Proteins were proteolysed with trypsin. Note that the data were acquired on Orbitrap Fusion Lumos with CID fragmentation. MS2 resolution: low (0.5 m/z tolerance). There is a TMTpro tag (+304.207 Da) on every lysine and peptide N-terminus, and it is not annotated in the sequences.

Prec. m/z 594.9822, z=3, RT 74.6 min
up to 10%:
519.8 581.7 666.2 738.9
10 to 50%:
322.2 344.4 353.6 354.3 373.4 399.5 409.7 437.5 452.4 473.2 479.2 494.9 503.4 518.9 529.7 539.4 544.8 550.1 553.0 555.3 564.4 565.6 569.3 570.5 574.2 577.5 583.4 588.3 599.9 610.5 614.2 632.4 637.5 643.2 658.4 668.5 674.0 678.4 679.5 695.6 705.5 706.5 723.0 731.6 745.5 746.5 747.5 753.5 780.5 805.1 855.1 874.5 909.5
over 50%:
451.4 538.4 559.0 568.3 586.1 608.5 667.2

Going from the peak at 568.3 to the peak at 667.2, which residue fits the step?
For a gap of 98.9, the match is valine (V), with residue mass 99.1.

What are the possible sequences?
VDIIENQVMDFR (0.99)

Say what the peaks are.
667.2 y5 | 559.0 b7^2 | 608.5 b8^2 | 568.3 y4 | 745.5 b4 | 632.4 b3 | 674.0 b9^2 | 322.2 y2 | 874.5 b5 | 731.6 b10^2 | 909.5 y7 | 805.1 b11^2 | 494.9 b6^2 | 569.3 y4 isotope | 746.5 b4 isotope

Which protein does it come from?
Glutathione S-transferase Mu 3 (GSTM3, P21266), residues 101 to 112.

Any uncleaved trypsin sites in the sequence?
No, none.

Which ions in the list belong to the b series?
b3, b4, b5, b6, b7, b8, b9, b10 and b11.